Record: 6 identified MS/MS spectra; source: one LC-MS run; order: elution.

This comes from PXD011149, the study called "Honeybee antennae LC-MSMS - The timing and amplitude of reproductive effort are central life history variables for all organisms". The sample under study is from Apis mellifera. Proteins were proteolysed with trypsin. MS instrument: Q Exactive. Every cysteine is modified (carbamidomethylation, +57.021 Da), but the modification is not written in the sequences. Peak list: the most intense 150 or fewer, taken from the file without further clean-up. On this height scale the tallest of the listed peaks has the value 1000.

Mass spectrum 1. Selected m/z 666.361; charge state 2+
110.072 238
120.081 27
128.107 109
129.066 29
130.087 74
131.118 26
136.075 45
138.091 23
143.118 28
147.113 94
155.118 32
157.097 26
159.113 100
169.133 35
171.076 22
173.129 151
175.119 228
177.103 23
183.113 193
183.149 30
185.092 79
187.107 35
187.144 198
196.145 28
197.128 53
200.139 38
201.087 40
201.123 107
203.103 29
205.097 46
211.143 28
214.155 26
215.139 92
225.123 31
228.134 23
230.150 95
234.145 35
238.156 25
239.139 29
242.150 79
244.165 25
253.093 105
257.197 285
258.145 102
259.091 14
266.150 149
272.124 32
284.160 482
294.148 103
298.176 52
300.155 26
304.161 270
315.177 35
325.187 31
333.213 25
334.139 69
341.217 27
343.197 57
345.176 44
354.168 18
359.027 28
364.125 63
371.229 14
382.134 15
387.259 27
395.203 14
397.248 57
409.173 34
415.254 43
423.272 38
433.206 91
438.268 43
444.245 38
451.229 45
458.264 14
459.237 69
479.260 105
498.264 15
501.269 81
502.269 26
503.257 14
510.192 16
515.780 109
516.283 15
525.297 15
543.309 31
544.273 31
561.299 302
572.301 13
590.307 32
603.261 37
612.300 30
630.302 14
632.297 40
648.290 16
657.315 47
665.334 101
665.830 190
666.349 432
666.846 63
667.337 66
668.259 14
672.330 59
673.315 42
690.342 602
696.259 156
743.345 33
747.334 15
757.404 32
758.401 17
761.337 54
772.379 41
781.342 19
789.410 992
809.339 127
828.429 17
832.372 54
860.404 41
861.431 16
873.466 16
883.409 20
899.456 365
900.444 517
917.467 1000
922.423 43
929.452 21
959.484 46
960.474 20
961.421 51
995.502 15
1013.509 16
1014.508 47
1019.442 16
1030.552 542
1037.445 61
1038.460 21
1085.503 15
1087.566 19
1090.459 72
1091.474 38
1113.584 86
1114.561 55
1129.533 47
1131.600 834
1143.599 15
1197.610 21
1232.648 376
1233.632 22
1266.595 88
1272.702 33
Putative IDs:
1. VTTLQVEKEER	0.99
What each peak is: y_1+ at 175.119, y_2+ at 304.161, y_3+ at 433.206, y_4+ at 561.299, y_5+ at 690.342, y_6+ at 789.410, y_7+ at 917.467, y_7++ at 459.237, y_8+ at 1030.552, y_8++ at 515.780, y_9+ at 1131.600, y_10+ at 1232.648, b_2+ at 201.123, b_4+ at 415.254, b_5+ at 543.309, y_4-NH3+ at 544.273, y_5-H2O+ at 672.330, y_5-NH3+ at 673.315, y_6-NH3+ at 772.379, y_7-H2O+ at 899.456, y_7-NH3+ at 900.444, y_9-H2O+ at 1113.584, b_2-H2O+ at 183.113, b_3-H2O+ at 284.160, b_4-H2O+ at 397.248, b_5-H2O+ at 525.297, a_2+ at 173.129, a_4+ at 387.259, int(TT-H2O) at 185.092, int(TL-CO) at 187.144, int(TL-H2O) at 197.128, int(QV-CO) at 200.139, int(TT) at 203.103, int(LQ-CO) at 214.155, int(TL) at 215.139, int(QV) at 228.134, int(EK-CO) at 230.150, int(LQ) at 242.150, int(EK) at 258.145, int(EE) at 259.091, int(TLQ-H2O) at 325.187, int(LQV) at 341.217, int(TLQ) at 343.197, int(TTLQ) at 444.245, y_8++ 13C at 516.283

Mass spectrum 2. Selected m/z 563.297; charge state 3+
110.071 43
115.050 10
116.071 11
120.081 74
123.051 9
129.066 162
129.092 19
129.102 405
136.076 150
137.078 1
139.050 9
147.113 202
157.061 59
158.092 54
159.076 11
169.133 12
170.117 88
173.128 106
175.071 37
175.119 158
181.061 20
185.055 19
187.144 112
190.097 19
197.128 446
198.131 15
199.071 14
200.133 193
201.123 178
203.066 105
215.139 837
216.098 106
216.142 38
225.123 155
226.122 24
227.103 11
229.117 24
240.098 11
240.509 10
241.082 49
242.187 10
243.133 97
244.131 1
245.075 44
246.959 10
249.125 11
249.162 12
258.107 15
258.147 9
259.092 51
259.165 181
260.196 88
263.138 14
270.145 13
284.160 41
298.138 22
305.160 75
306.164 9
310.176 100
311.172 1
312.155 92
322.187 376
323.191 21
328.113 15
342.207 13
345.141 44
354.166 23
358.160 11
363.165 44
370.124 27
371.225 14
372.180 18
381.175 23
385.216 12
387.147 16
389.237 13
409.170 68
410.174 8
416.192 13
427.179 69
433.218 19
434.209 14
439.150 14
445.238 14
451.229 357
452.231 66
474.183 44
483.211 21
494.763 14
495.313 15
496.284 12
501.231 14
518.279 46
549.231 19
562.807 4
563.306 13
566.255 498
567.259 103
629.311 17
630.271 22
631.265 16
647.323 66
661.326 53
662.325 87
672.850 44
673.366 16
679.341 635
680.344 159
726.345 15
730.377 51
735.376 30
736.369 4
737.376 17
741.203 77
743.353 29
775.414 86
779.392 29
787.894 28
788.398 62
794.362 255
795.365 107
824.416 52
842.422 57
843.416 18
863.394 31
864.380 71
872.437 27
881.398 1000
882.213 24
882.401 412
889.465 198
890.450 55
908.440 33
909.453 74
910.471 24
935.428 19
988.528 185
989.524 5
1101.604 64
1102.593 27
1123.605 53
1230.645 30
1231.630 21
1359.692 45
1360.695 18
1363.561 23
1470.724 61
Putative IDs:
1. ISQEELVNKEEELK	0.99
What each peak is: y_1+ at 147.113, y_2+ at 260.196, y_3+ at 389.237, y_4+ at 518.279, y_5+ at 647.323, y_6+ at 775.414, y_7+ at 889.465, y_7++ at 445.238, y_8+ at 988.528, y_8++ at 494.763, y_9+ at 1101.604, y_10+ at 1230.645, y_11+ at 1359.692, y_13++ at 787.894, b_2+ at 201.123, y_1-H2O+ at 129.102, y_2-H2O+ at 242.187, y_3-H2O+ at 371.225, y_5-H2O+ at 629.311, y_7-NH3+ at 872.437, y_12-NH3+ at 1470.724, y_12-H2O++ at 735.376, y_13-NH3++ at 779.392, b_3-H2O+ at 311.172, b_3-NH3+ at 312.155, a_2+ at 173.128, y_8+ 13C at 989.524, y_11+ 13C at 1360.695

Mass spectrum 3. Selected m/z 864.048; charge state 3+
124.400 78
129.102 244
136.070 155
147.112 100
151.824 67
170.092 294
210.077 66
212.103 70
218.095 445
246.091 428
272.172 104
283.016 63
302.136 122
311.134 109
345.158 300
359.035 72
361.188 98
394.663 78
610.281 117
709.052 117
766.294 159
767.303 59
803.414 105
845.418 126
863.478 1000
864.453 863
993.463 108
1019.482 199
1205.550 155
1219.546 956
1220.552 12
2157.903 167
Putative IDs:
1. NMVGPGEVDDDLEPEVKDECNTK	0.90
What each peak is: y_1+ at 147.112, y_6+ at 766.294, y_8+ at 993.463, y_10+ at 1219.546, y_10++ at 610.281, b_2+ at 246.091, b_3+ at 345.158, y_1-H2O+ at 129.102, a_2+ at 218.095, int(GPG) at 212.103, y_6+ 13C at 767.303, y_10+ 13C at 1220.552

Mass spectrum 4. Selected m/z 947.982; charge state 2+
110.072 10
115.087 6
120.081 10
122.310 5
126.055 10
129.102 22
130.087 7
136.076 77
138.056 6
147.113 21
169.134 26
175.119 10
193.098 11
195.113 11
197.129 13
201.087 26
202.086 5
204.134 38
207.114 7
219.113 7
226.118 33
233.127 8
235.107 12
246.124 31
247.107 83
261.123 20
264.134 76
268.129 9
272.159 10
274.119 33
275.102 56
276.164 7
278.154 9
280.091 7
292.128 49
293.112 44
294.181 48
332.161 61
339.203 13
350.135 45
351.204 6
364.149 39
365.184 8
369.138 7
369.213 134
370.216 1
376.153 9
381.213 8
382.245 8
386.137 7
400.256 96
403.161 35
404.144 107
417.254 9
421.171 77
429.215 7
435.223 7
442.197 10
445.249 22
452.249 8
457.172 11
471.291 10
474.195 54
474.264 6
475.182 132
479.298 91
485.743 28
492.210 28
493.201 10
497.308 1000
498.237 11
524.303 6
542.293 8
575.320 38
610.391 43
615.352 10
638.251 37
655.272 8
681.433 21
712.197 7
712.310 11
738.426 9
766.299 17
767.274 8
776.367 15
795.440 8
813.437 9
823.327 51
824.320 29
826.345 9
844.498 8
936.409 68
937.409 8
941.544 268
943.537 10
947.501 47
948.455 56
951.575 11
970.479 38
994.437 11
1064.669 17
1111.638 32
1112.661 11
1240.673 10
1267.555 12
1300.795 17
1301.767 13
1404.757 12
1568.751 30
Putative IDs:
1. QYEAYEGIPYALPPVGK	0.99
What each peak is: y_1+ at 147.113, y_2+ at 204.134, y_4+ at 400.256, y_5+ at 497.308, y_6+ at 610.391, y_7+ at 681.433, y_8+ at 844.498, y_9+ at 941.544, y_11+ at 1111.638, b_2+ at 292.128, b_3+ at 421.171, b_4+ at 492.210, b_5+ at 655.272, y_1-H2O+ at 129.102, y_1-NH3+ at 130.087, y_4-H2O+ at 382.245, b_2-H2O+ at 274.119, b_2-NH3+ at 275.102, b_3-H2O+ at 403.161, b_3-NH3+ at 404.144, b_4-H2O+ at 474.195, b_4-NH3+ at 475.182, b_5-NH3+ at 638.251, b_6-H2O+ at 766.299, b_7-H2O+ at 823.327, b_8-H2O+ at 936.409, b_11-H2O+ at 1267.555, a_2+ at 264.134, int(PV-CO) at 169.134, int(PP) at 195.113, int(PV) at 197.129, int(EA) at 201.087, int(AY-CO) at 207.114, int(PY-CO) at 233.127, int(AY) at 235.107, int(PY) at 261.123, int(YE) at 293.112, int(PPV) at 294.181, int(PYA) at 332.161, int(YEG) at 350.135, int(PPVG) at 351.204, int(YEA) at 364.149, int(PYALP) at 542.293, Imm-Y at 136.076, b_8-H2O+ 13C at 937.409

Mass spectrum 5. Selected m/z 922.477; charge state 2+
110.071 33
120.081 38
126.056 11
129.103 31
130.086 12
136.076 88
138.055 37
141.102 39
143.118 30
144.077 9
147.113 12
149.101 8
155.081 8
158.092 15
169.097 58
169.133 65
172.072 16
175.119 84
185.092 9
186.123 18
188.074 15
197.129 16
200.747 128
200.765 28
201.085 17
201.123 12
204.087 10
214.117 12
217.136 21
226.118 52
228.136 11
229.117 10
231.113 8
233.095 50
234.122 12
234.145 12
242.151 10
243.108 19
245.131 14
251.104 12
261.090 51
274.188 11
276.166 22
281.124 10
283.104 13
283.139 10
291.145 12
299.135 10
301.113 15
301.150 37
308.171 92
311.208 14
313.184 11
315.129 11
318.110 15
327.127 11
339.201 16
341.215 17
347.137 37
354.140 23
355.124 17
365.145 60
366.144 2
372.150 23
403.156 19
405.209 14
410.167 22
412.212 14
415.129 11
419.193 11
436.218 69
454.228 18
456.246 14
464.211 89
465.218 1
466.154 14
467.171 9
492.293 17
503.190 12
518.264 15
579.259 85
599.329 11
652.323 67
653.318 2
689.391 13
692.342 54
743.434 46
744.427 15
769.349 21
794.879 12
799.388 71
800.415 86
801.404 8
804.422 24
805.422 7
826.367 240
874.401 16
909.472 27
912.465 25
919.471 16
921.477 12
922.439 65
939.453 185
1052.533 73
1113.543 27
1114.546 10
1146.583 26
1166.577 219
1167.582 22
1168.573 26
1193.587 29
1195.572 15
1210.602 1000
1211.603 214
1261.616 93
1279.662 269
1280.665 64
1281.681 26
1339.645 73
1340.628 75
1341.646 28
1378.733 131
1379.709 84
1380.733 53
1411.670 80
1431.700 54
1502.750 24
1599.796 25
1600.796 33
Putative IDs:
1. LMPAGLDNLNLISEESK	0.90
What each peak is: y_1+ at 147.113, y_2+ at 234.145, y_5+ at 579.259, y_6+ at 692.342, y_8+ at 919.471, y_10+ at 1146.583, y_11+ at 1261.616, y_13+ at 1431.700, y_14+ at 1502.750, y_15+ at 1599.796, y_15++ at 800.415, b_2+ at 245.131, y_1-H2O+ at 129.103, y_1-NH3+ at 130.086, a_2+ at 217.136, y_15+ 13C at 1600.796

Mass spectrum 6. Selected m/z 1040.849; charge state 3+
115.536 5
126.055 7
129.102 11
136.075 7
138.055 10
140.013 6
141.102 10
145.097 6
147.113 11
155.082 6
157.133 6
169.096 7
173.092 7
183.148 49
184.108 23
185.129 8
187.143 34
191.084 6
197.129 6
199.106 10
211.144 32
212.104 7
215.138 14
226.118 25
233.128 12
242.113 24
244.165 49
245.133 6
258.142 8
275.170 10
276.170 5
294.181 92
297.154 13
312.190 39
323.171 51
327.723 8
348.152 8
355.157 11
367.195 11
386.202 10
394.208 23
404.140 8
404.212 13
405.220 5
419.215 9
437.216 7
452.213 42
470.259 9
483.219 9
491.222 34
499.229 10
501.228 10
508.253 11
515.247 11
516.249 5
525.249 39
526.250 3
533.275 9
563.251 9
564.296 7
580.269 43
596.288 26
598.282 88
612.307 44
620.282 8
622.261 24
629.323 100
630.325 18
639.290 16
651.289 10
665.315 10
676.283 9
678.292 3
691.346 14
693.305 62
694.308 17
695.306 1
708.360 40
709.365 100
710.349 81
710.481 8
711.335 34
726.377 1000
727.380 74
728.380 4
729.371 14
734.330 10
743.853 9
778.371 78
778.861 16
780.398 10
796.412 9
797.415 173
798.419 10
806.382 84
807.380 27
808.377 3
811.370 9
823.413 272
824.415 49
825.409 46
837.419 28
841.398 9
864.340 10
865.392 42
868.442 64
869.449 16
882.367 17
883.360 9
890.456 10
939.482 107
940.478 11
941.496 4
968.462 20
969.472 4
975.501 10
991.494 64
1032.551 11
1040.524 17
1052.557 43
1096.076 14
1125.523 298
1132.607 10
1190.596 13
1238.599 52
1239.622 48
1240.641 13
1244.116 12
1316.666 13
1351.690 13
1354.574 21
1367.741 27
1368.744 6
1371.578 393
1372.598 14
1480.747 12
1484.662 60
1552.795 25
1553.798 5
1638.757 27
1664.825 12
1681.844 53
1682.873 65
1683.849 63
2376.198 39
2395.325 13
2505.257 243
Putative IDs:
1. TLPPITHYQMSSNDLAILPYSSGTTGMPK	0.90
What each peak is: y_1+ at 147.113, y_2+ at 244.165, y_5+ at 533.275, y_7+ at 691.346, y_8+ at 778.371, y_9+ at 865.392, y_11+ at 1125.523, y_12+ at 1238.599, y_13+ at 1351.690, y_27+++ at 969.472, b_2+ at 215.138, b_3+ at 312.190, b_23++ at 1244.116, y_1-H2O+ at 129.102, b_2-H2O+ at 197.129, b_3-H2O+ at 294.181, b_15-NH3++ at 841.398, a_2+ at 187.143, Imm-Y at 136.075
Another precursor seems to contribute: NPPQAMAIPAPTPVQQAVHIQGQEPLTASMLAAAPPQEQK [z=4] - b_2+ at 212.104, y_2+ at 275.170, y_3+ at 404.212, b_4+ at 437.216, b_5+ at 508.253, y_5+ at 629.323, b_6+ at 639.290, y_6+ at 726.377, y_7+ at 797.415, b_8+ at 823.413, y_9+ at 939.482, b_10+ at 991.494